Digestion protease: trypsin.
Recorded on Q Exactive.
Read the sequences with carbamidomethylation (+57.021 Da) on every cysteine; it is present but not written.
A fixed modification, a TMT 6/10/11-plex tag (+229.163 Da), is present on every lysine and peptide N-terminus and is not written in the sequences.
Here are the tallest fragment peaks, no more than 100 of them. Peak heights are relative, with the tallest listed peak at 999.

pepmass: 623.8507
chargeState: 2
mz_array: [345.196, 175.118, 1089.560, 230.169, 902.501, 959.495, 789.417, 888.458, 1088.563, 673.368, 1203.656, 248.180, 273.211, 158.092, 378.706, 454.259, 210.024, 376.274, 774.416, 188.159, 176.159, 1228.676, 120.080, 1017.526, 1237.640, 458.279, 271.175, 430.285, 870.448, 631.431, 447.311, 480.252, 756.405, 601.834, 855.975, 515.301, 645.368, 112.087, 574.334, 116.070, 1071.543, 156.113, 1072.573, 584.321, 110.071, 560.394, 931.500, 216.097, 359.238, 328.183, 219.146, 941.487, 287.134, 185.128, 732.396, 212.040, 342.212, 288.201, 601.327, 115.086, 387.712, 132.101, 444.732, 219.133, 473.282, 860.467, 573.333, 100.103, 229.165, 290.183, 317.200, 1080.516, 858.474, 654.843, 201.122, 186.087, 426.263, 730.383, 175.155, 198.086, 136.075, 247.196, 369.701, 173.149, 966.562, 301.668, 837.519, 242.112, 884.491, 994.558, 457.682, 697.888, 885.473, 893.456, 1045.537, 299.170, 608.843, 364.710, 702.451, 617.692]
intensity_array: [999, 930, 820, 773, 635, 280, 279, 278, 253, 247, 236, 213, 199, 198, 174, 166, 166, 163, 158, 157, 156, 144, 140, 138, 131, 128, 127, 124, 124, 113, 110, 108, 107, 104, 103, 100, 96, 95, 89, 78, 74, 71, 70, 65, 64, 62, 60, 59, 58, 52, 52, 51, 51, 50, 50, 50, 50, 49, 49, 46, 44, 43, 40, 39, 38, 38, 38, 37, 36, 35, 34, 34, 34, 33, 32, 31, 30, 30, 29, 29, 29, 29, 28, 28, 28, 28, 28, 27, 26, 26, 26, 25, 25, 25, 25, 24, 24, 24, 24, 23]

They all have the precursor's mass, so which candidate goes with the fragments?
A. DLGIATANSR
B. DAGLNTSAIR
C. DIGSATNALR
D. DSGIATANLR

C, which is DIGSATNALR. Matched b and y fragment ions: 8 for A, 8 for B, 17 for C and 11 for D.

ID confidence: high
What each peak is: 112.087 (imm. R-NH3), 158.092 (y1-NH3), 175.118 (y1), 185.128 (internal-AL), 186.087 (internal-NA), 198.086 (internal-TN-H2O), 216.097 (internal-TN), 230.169 (tag ion), 271.175 (y2-NH3), 287.134 (internal-ATN), 288.201 (y2), 299.170 (internal-NAL), 317.200 (a1), 342.212 (y3-NH3), 345.196 (b1), 359.238 (y3), 430.285 (a2), 458.279 (b2), 473.282 (y4), 515.301 (b3), 574.334 (y5), 584.321 (b4-H2O), 645.368 (y6), 673.368 (b5), 732.396 (y7), 756.405 (b6-H2O), 774.416 (b6), 789.417 (y8), 860.467 (a7), 870.448 (b7-H2O), 884.491 (y9-H2O), 885.473 (y9-NH3), 888.458 (b7), 902.501 (y9), 931.500 (a8), 941.487 (b8-H2O), 959.495 (b8), 1072.573 (b9)